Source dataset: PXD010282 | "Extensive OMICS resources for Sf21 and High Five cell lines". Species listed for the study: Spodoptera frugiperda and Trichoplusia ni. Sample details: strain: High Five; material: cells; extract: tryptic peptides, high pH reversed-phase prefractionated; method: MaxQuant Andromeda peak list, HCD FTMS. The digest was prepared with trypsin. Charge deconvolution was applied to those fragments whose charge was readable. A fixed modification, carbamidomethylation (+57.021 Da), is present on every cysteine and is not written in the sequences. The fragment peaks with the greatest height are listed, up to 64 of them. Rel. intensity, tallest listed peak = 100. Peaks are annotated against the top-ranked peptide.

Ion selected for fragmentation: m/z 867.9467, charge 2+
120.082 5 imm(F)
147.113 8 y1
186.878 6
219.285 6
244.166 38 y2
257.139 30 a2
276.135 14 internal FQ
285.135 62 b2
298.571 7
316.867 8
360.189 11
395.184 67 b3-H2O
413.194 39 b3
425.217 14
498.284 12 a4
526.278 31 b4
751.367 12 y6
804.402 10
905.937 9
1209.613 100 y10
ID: HFQIPVYVSEQYPK [very likely, 90%]
Mods: none
Molecular formula: C83H119N19O22
Precursor error: +0.7 ppm
Cleavages seen: 6 of 13
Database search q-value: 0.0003
Protein match: Isochorismatase domain-containing protein 1-like isoform X1 (LOC113504084, A0A7E5WNS2)
Protein's organism: Trichoplusia ni
Measured neutral mass: 1733.879 Da
Stretches of unproven order: H1-F2, P5-V8, S9-Y12